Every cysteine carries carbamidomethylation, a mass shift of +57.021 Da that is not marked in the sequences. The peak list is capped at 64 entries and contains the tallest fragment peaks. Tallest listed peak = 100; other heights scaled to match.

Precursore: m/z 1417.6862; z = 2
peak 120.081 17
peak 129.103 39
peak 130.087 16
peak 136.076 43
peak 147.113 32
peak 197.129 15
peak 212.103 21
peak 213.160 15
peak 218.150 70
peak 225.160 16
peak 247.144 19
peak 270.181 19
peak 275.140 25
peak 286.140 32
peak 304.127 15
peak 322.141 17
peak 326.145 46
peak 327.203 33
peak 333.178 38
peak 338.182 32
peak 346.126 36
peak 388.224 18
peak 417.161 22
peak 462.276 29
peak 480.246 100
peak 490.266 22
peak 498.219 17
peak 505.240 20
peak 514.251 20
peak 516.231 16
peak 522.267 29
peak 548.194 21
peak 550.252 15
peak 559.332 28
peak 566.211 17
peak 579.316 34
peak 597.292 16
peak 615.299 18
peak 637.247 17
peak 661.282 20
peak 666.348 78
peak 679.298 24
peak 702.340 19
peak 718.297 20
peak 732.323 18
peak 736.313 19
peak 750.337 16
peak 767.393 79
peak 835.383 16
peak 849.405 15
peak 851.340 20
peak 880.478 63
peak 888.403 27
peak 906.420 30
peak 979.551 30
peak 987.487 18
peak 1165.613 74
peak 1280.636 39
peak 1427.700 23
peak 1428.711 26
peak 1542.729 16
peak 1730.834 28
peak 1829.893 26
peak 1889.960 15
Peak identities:
* 147.113 = y1
* 218.150 = y2
* 333.178 = y3
* 480.246 = y4
* 579.316 = y5
* 666.348 = y6
* 767.393 = y7
* 880.478 = y8
* 979.551 = y9
* 1165.613 = y11
* 1280.636 = y12
* 1427.700 = y13
* 1542.729 = y14
* 1829.893 = y17
* 270.181 = b3
* 327.203 = b4
* 490.266 = b5
* 835.383 = b8
* 906.420 = b9
* 130.087 = y1-NH3
* 702.340 = b7-H2O
* 888.403 = b9-H2O
* 987.487 = b10-H2O
* 129.103 = a2
* 213.160 = int(VL)
* 247.144 = int(VF)
* 286.140 = int(DAV)
* 304.127 = int(GYT-H2O)
* 322.141 = int(GYT)
* 346.126 = int(TED)
* 417.161 = int(TEDA)
* 120.081 = F immonium
* 136.076 = Y immonium
* 1428.711 = y13 iso1
Ranked matches:
- GVLGYTEDAVVSTDFN[+0.9840]GEVLTSVFDAK, 99%
Modified residues: deamidation on N16
Chemical formula: C126H192N28O46
Calculated monoisotopic mass: 2833.3546 Da
Precursor mass error: +1.2 ppm
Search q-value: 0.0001
Measured neutral mass: 2833.358 Da
Order not shown by the fragments: G1-L3, T6-D8, V11-T13, G17-E18

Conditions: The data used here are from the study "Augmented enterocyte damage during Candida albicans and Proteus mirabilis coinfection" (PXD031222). The study covers Candida albicans and Proteus mirabilis HI4320. Recorded for this sample: strain: HI4320; medium: KBM cell culture medium; treatment: none (unconditioned medium); time: 5 h. Proteolytic enzyme: trypsin. Spectra were acquired on Q Exactive HF.